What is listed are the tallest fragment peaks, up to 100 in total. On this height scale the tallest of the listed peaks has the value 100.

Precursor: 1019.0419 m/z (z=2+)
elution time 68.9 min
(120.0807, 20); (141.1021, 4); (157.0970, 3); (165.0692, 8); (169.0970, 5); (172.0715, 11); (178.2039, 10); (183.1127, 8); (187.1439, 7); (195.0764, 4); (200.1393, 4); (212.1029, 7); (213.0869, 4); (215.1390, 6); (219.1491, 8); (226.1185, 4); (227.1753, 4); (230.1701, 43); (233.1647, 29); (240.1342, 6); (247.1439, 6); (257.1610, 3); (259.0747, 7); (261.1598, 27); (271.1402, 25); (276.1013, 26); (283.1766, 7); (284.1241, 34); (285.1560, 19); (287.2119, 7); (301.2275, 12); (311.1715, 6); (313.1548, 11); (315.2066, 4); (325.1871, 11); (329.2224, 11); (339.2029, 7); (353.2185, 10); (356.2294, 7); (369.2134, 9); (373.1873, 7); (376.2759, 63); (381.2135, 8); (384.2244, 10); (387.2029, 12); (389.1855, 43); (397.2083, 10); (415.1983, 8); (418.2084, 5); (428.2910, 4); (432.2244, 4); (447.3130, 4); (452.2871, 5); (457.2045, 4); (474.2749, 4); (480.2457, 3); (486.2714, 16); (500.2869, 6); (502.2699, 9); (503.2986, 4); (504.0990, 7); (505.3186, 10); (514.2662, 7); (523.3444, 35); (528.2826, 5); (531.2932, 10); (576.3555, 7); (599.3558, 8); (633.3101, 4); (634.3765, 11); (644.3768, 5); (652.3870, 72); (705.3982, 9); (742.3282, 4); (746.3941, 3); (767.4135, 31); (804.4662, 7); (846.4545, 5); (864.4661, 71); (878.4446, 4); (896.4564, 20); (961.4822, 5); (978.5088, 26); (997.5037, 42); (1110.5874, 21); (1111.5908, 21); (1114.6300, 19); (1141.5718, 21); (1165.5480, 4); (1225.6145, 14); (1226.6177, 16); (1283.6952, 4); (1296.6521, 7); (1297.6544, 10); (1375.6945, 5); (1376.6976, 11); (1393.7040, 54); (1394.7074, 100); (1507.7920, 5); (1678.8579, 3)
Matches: {"LFVGNLPADITEDEFK[TMT6plex]": "99%"}
Elemental formula: C91[13C]4H146N19[15N]O29
Calculated monoisotopic mass: 2036.0669 Da
Mass error: +1.1 ppm
Cleavages seen: 12 of 15
Protein's organism: Mus musculus
Measured neutral mass: 2036.069 Da
Order taken from the database: L1-F2, V3-N5
Marked peaks: F immonium at 120.0807 | cleaved tag at 230.1701 | a2 at 233.1647 | b2 at 261.1598 | int(VGN) at 271.1402 | int(PAD) at 284.1241 | int(GNL) at 285.1560 | int(NLP) at 325.1871 | y1 at 376.2759 | int(VGNL) at 384.2244 | int(LPAD) at 397.2083 | int(FVGN) at 418.2084 | a5 at 503.2986 | b5-NH3 at 514.2662 | y2 at 523.3444 | b5 at 531.2932 | y3-H2O at 634.3765 | b6 at 644.3768 | y3 at 652.3870 | y4 at 767.4135 | y5-H2O at 878.4446 | y5 at 896.4564 | y6 at 997.5037 | y7 at 1110.5874 | y7 M+1 at 1111.5908 | y8 at 1225.6145 | y8 M+1 at 1226.6177 | y9 at 1296.6521 | y9 M+1 at 1297.6544 | y10-H2O at 1375.6945 | y10 at 1393.7040

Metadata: organism=Mus musculus. Recorded for this sample: run type: fraction series; material: liver; genotype: Hlcs floxed; time: 24 h fasted; tmt mix: eGFP-injected control and iCre-injected Hlcs liver knockout; fraction: 15. Proteins were cut into peptides with trypsin. Instrument and fragmentation method: Orbitrap Fusion Lumos, HCD.